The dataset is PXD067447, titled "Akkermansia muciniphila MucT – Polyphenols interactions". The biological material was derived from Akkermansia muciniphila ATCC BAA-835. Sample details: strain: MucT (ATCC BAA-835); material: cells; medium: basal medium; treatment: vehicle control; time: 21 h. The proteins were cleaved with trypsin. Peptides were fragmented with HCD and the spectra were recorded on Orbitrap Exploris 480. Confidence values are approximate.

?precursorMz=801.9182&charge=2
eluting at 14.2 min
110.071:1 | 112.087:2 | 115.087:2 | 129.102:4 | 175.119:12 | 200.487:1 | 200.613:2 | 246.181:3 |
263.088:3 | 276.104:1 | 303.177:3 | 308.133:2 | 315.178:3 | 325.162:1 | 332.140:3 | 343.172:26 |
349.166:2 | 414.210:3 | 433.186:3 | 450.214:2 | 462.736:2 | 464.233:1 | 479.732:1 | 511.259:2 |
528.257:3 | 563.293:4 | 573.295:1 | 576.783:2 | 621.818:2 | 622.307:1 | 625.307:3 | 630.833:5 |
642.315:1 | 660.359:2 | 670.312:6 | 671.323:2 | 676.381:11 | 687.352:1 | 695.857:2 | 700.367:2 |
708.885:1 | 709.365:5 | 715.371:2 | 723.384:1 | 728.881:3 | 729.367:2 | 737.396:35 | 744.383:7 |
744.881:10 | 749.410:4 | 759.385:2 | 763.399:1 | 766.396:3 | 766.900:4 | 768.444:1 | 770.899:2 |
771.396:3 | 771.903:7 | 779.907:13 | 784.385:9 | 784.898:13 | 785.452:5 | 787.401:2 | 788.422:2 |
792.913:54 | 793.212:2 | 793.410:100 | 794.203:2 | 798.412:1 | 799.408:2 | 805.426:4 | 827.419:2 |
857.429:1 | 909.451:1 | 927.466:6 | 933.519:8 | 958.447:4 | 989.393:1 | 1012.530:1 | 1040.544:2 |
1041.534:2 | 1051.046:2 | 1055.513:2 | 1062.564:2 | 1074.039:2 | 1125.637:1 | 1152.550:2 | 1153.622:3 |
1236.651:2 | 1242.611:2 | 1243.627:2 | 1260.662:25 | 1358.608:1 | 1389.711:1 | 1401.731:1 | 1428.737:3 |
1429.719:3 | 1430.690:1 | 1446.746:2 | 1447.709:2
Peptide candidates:
- EGRPTEKEILTC[+71.0371]R (prob. 0.90)
Modifications: propionamide on C12
Matched intensity: 62%
Cleavages seen: 11 of 12
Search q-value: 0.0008
Protein match: Polyribonucleotide nucleotidyltransferase (pnp, B2UNA9)
Protein's organism: Akkermansia muciniphila
Neutral mass: 1601.822 Da
Residues the ladder does not order: P4-T5
Matched peaks:
| m/z | ion |
|---|---|
| 793.410 | p-NH3++ |
| 792.913 | p-H2O++ |
| 737.396 | y12++ |
| 343.172 | b3 |
| 1260.662 | y10 |
| 175.119 | y1 |
| 676.381 | y5 |
| 933.519 | y7 |
| 670.312 | b6 |
| 630.833 | y10++ |
| 563.293 | y4 |
| 805.426 | y6 |
| 315.178 | a3 |
| 728.881 | y12-NH3++ |
| 332.140 | y2-NH3 |
| 433.186 | y3-NH3 |
| 1153.622 | b10 |
| 1243.627 | y10-NH3 |
| 1040.544 | b9 |
| 112.087 | Imm-R-NH3 |
| 349.166 | y2 |
| 450.214 | y3 |
| 1062.564 | y8 |
| 1236.651 | b11-H2O |
| 700.367 | y11-NH3++ |
| 798.412 | b7 |
| 708.885 | y11++ |
| 909.451 | b8-H2O |
| 325.162 | b3-H2O |
| 464.233 | b8++ |
| 276.104 | int TC[+71.0371] |